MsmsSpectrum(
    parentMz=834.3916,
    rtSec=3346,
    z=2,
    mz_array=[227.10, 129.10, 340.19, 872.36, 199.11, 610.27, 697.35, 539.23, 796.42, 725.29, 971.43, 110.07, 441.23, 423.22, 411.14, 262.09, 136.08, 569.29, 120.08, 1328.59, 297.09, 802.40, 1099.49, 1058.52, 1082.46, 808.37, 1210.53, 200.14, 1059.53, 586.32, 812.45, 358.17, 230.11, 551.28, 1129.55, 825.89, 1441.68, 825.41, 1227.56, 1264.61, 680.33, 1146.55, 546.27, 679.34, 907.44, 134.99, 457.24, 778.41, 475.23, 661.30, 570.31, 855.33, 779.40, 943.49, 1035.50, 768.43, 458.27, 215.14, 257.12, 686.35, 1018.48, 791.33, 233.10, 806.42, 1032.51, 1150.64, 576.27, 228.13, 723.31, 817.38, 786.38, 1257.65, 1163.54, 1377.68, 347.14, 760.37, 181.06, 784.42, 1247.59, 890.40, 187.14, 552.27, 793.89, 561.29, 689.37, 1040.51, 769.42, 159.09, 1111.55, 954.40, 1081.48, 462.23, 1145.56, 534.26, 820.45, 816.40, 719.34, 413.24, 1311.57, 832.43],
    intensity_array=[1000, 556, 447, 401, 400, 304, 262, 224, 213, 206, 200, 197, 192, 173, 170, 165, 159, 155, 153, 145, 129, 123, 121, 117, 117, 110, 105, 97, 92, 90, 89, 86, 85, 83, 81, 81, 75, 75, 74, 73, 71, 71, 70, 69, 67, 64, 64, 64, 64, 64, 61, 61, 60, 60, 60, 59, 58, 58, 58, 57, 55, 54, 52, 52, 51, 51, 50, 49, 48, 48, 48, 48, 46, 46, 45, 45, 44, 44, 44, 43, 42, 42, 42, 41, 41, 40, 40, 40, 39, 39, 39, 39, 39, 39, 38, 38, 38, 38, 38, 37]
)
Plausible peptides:
  PELTQQVFDAKNMM[Oxidation] [weak]
  PELTQQVFDAKNM[Oxidation]M [weak]
From protein: Tubulin beta chain (TUBB, P07437)
Residues: 287-300
Organism: Homo sapiens
Peak identities for the first candidate: b2 (227.10); b3 (340.19); y7 (872.36); a2 (199.11); y5 (610.27); b6 (697.35); y4 (539.23); b7 (796.42); y6 (725.29); y8 (971.43); b4 (441.23); b4-H2O (423.22); y3 (411.14); b5 (569.29); imm(F) (120.08); y11 (1328.59); y2 (297.09); precursor-CH4SO^2+ (802.40); y9 (1099.49); b9 (1058.52); y9-NH3 (1082.46); y7-CH4SO (808.37); y10-NH3 (1210.53); AK internal (200.14); TQQ internal (358.17); TQ internal (230.11); b5-H2O (551.28); b10 (1129.55); precursor-NH3^2+ (825.89); y12 (1441.68); y10 (1227.56); y11-CH4SO (1264.61); b6-NH3 (680.33); y5-CH4SO (546.27); b6-H2O (679.34); y8-CH4SO (907.44); b7-H2O (778.41); y4-CH4SO (475.23); y7-NH3 (855.33); b7-NH3 (779.40); b8 (943.49); y9-CH4SO (1035.50); a7 (768.43); LT internal (215.14); QQ internal (257.12); b12^2+ (686.35); y2-CH4SO (233.10); QV internal (228.13); b11 (1257.65); y12-CH4SO (1377.68); y3-CH4SO (347.14); LT-CO internal (187.14); b9-H2O (1040.51); b10-H2O (1111.55); y8-NH3 (954.40); y9-H2O (1081.48); FDAK internal (462.23); a4 (413.24); y11-NH3 (1311.57)

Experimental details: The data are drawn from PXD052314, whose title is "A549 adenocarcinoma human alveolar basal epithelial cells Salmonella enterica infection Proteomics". The study's record names Escherichia coli and Homo sapiens. Sample details: strain: A549; material: cells. No digest: the peptides were measured without adding a protease. MS2 spectra: HCD, acquired on Orbitrap Exploris 480.